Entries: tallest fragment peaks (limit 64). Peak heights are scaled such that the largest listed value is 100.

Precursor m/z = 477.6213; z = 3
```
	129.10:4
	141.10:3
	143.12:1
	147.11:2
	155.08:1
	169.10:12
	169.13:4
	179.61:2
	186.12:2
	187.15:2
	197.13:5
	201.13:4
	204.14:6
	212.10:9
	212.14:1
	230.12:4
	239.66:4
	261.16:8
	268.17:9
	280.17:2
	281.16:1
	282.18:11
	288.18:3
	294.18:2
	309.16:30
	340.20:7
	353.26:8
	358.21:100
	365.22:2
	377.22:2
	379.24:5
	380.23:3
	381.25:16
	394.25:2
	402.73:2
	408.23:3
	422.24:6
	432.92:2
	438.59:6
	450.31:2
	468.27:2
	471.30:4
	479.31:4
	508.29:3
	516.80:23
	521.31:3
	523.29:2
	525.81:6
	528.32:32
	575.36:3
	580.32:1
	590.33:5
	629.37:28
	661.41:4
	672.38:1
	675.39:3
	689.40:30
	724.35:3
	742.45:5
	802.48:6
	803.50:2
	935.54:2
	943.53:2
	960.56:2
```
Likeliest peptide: VPAIPPNLTGIPGGK, probability 98%
Formula: C66H111N17O18 | Monoisotopic mass: 1429.8293 Da | Mass error: +8.9 ppm | Explained intensity: 86% | Organism: Homo sapiens | Precursor neutral mass: 1429.842 Da | Order not fixed by the main ion series: V1-P2
Identified fragments: {"147.11": "y1 +K", "204.14": "y2 +G", "261.16": "y3 +G", "358.21": "y4 +P", "179.61": "y4 2+", "471.30": "y5 +I", "528.32": "y6 +G", "629.37": "y7 +T", "742.45": "y8 +L", "525.81": "y11 2+ +PPN", "197.13": "b2 +VP", "268.17": "b3 +A", "381.25": "b4 +I", "575.36": "b6 +PP", "689.40": "b7 +N", "802.48": "b8 +L", "960.56": "b10 +TG", "129.10": "y1-H2O", "186.12": "y2-H2O", "340.20": "y4-H2O", "935.54": "y10-H2O", "468.27": "y10-H2O 2+", "516.80": "y11-H2O 2+", "672.38": "b7-NH3", "943.53": "b10-NH3", "169.13": "a2", "353.26": "a4", "661.41": "a7", "141.10": "internal-PA-CO", "155.08": "internal-PG", "169.10": "internal-PA", "212.10": "internal-PN", "282.18": "internal-PAI", "309.16": "internal-PPN", "379.24": "internal-PAIP", "422.24": "internal-IPPN", "523.29": "internal-PPNLT", "580.32": "internal-PPNLTG", "590.33": "internal-PAIPPN"}

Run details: This sample is of Homo sapiens origin. The protein sample was treated with trypsin for digestion. Ions fragmented via HCD.